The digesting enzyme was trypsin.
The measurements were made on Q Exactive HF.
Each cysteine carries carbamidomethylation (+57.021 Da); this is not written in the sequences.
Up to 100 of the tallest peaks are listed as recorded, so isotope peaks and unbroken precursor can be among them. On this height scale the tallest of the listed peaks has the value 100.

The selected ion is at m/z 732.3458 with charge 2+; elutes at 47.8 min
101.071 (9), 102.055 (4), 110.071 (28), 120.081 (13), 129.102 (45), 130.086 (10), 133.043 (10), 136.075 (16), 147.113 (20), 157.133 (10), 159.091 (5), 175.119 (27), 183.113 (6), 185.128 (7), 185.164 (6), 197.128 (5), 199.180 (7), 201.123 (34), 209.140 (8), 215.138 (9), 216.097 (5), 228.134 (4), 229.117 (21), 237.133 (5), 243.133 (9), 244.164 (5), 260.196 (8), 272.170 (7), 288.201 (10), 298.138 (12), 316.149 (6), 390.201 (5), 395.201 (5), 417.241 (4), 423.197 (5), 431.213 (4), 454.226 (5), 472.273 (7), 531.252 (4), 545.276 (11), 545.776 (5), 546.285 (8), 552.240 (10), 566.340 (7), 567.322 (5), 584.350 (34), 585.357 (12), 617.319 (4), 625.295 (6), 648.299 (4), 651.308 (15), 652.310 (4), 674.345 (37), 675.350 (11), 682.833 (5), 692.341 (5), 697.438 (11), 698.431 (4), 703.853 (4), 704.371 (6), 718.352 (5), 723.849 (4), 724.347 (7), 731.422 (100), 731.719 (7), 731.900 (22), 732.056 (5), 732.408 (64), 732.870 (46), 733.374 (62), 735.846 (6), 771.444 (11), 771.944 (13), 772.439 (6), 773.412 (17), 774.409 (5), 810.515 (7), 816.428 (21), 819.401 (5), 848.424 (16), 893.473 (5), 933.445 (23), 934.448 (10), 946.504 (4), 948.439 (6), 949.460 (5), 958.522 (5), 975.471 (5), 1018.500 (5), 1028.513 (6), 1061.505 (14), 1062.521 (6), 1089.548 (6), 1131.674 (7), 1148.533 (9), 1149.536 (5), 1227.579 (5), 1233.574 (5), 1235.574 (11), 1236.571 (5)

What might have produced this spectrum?
DLSSQCVGAEELR
Posterior probability: 99%
Alternatives: none in contention

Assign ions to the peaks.
ion	m/z
imm(Q)	101.071
imm(E)	102.055
imm(C(cam))	133.043
y1	175.119
a2	201.123
internal-VGA	228.134
b2	229.117
y2	288.201
b3-H2O	298.138
b3	316.149
y3	417.241
y9(2+)	531.252
y5	617.319
y6	674.345
y6 isotope	675.350
y7	773.412
y7 isotope	774.409
y8	933.445
y8 isotope	934.448
y9	1061.505
y10	1148.533
y10 isotope	1149.536
y11	1235.574
y11 isotope	1236.571

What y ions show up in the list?
y1, y2, y3, y5, y6, y7, y8, y9, y10 and y11.

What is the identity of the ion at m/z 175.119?
That's y1 at m/z 175.119, in other words the last residue (R), charge 1+.

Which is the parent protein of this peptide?
Exocyst component Exo84 C-terminal domain-containing protein (A0A7M7PZ76), residues 22 to 34.

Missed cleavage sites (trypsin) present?
The peptide contains none.